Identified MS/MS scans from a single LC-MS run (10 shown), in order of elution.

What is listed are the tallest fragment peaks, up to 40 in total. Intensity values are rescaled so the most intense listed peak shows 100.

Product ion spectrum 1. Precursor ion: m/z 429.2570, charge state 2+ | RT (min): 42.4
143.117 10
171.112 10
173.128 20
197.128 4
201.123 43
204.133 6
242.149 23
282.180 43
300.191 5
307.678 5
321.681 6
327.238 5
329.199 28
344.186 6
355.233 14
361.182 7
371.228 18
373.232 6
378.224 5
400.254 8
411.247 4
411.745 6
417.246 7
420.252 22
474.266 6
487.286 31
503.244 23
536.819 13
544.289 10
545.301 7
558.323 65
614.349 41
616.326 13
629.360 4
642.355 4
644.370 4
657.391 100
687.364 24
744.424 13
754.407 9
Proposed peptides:
  LSVASPVGK: 99%
Assignments: 657.391 [y7], 558.323 [y6], 201.123 [b2], 282.180 [b3-18], 487.286 [y5], 329.199 [y7^2+], 420.252 [p-18^2+], 173.128 [a2], 371.228 [b4], 744.424 [y8], 171.112 [internal VA], 143.117 [internal VA-28], 400.254 [y4], 204.133 [y2], 300.191 [b3], 197.128 [internal PV]

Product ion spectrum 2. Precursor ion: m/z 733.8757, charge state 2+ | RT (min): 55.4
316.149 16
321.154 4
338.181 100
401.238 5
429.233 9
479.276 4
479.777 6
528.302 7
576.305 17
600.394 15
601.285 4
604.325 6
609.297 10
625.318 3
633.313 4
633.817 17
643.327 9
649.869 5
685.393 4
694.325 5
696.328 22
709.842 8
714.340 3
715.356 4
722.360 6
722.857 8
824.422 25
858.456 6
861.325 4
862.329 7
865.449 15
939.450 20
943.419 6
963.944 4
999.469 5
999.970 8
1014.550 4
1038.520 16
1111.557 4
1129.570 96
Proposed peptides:
  SLDIVDKSGVDYR: 99%
Assignments: 338.181 [y2], 1129.570 [b11], 824.422 [y7], 696.328 [y6], 939.450 [y8], 576.305 [y10^2+], 633.817 [y11^2+], 316.149 [b3], 1038.520 [y9], 609.297 [y5], 429.233 [b4], 643.327 [b6], 528.302 [b5], 858.456 [b8], 401.238 [a4], 1111.557 [b11-18], 1014.550 [b10], 321.154 [y2-17], 625.318 [b6-18]

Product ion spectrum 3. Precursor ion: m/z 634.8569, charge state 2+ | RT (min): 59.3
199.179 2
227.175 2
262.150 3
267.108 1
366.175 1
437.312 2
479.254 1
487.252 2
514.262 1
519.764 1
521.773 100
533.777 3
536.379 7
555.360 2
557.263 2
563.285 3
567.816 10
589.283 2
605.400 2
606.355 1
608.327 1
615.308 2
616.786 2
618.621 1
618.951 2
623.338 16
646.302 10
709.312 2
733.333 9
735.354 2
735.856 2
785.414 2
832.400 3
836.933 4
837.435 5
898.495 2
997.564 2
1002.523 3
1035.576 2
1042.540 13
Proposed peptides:
  ILPLVSGPEESK: 99%
Assignments: 521.773 [y10^2+], 1042.540 [y10], 646.302 [y6], 733.333 [y7], 536.379 [b5], 832.400 [y8], 199.179 [a2], 227.175 [b2], 589.283 [y5], 605.400 [b6-18], 1035.576 [b10], 437.312 [b4]

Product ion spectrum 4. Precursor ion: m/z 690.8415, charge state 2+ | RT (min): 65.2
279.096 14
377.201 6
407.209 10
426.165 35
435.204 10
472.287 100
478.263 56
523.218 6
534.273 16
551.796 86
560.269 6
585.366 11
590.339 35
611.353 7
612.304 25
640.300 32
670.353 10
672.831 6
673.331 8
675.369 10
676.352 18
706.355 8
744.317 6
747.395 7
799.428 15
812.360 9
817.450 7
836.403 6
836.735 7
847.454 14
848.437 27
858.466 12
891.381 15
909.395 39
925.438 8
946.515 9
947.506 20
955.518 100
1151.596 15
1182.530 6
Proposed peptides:
  YDFPGDTIPVTR: 90%
Assignments: 955.518 [y9], 472.287 [y4], 551.796 [y10^2+], 478.263 [y9^2+], 909.395 [b8], 426.165 [b3], 891.381 [b8-18], 279.096 [b2], 858.466 [y8], 585.366 [y5], 523.218 [b4]

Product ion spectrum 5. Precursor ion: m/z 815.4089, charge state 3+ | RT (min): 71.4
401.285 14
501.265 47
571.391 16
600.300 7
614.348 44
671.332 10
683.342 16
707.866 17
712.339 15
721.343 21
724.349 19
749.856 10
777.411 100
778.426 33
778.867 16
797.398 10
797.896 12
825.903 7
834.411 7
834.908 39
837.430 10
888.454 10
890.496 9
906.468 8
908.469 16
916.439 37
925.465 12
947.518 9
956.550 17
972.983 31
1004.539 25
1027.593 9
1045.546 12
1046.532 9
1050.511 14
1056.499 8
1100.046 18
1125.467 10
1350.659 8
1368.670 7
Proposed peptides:
  VFVSYSAEAEKTQGGLYIPDAAK: 90%
Assignments: 777.411 [y7], 501.265 [y5], 614.348 [y6], 1004.539 [y10], 683.342 [b6], 712.339 [b13-17^2+], 947.518 [y9], 890.496 [y8], 825.903 [b16-17^2+], 834.411 [b16^2+]

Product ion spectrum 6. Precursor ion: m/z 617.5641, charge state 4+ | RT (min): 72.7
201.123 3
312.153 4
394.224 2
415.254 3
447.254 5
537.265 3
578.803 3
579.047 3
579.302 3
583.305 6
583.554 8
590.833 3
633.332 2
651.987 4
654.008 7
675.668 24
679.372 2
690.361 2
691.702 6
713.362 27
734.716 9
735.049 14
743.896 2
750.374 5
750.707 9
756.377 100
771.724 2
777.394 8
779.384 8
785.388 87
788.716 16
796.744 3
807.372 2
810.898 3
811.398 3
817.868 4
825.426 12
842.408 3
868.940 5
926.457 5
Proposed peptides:
  ISEIAQAAMEQDKSVKDFISEK: 85%
Assignments: 756.377 [y20^3+], 785.388 [y21^3+], 713.362 [y19^3+], 675.668 [y18^3+], 312.153 [b3-18], 651.987 [y17^3+], 201.123 [b2], 590.833 [y10^2+], 842.408 [y14^2+], 394.224 [y10^3+]

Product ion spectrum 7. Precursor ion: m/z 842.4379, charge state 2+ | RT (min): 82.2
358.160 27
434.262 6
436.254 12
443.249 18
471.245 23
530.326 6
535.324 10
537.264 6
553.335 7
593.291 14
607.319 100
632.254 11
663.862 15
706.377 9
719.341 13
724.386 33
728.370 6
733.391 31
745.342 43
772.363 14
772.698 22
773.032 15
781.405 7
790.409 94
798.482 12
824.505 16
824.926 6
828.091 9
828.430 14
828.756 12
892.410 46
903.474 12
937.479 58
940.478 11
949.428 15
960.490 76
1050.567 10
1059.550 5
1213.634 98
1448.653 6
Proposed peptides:
  IEDLPGVGGNMAEILR: 90%
Assignments: 607.319 [y12^2+], 1213.634 [y12], 960.490 [y9], 724.386 [b7], 358.160 [b3], 471.245 [b4], 443.249 [a4], 663.862 [y13^2+], 828.430 [y7-18], 903.474 [y8], 706.377 [b7-18], 781.405 [b8], 530.326 [y4], 1059.550 [y10]

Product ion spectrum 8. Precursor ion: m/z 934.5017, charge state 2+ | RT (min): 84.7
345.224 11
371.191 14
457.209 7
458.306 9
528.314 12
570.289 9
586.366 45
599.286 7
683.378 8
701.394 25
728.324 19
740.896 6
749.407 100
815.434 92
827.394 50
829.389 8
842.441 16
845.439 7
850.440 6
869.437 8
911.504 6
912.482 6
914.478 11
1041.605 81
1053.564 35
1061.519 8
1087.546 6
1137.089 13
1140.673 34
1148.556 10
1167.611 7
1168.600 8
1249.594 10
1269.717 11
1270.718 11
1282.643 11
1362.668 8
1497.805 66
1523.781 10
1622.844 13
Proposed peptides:
  LAGEPMEVLINDQLVAR: 99%
Assignments: 749.407 [y13^2+], 815.434 [y7], 1041.605 [y9], 1497.805 [y13], 827.394 [b8], 586.366 [y5], 1053.564 [b10], 1140.673 [y10], 701.394 [y6], 728.324 [b7], 842.441 [y15^2+], 371.191 [b4], 1622.844 [b15], 345.224 [y3], 1270.718 [y11 13C], 1282.643 [b12], 1269.717 [y11], 1523.781 [b14], 458.306 [y4], 869.437 [y16-17^2+], 683.378 [y6-18], 599.286 [b6], 457.209 [internal PMEV], 1167.611 [b11], 911.504 [y8-17], 740.896 [y13-17^2+]

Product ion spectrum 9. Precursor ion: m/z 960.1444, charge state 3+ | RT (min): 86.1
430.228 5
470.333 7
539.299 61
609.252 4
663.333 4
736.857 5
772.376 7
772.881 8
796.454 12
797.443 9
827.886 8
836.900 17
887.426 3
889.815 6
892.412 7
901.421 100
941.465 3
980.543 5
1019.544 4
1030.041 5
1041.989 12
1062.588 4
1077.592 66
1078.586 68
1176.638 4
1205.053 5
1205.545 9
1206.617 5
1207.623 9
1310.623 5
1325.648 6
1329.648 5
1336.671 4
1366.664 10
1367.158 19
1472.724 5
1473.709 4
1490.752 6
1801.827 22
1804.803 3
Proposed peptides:
  ALESGHVAGAAFDVFAEEPPSPDNPLLK: 90%
Assignments: 901.421 [b18^2+], 1078.586 [y10 13C], 1077.592 [y10], 539.299 [y10^2+], 1801.827 [b18], 1367.158 [b27^2+ 13C], 836.900 [b17^2+], 1041.989 [b21^2+], 796.454 [y7], 1366.664 [b27^2+], 1205.545 [b24^2+ 13C], 772.881 [b16^2+ 13C], 827.886 [b17-18^2+], 772.376 [b16^2+], 470.333 [y4], 892.412 [b18-18^2+], 1325.648 [b14], 1206.617 [y11], 1205.053 [b24^2+], 980.543 [y9], 736.857 [b15^2+], 1472.724 [b15], 663.333 [b14^2+]

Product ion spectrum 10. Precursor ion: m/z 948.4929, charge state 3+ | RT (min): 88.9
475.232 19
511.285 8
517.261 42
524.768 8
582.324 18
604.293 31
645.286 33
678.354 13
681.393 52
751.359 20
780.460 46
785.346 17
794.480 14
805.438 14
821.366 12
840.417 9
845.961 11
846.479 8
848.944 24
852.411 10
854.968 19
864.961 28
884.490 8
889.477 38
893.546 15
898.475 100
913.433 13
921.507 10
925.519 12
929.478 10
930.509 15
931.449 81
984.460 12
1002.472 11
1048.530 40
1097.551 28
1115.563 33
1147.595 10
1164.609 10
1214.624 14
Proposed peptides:
  WTIETEEILPGKVEAVVPTFSPDGTK: 90%
Assignments: 898.475 [b16^2+], 931.449 [y9-18], 517.261 [y5], 1048.530 [y10], 889.477 [b16-18^2+], 1115.563 [b9], 645.286 [internal PTFSPD], 604.293 [y6], 864.961 [y17^2+], 1097.551 [b9-18], 848.944 [b15^2+], 751.359 [y7], 475.232 [y9^2+], 582.324 [internal PGKVEA], 984.460 [b8-18], 1002.472 [b8], 1147.595 [y11], 852.411 [y8], 921.507 [y18^2+], 840.417 [b15-17^2+], 524.768 [y10^2+], 511.285 [internal PGKVE]

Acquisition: Digestion was done with trypsin. Mass spectrometer LTQ Orbitrap Velos, fragmentation CID.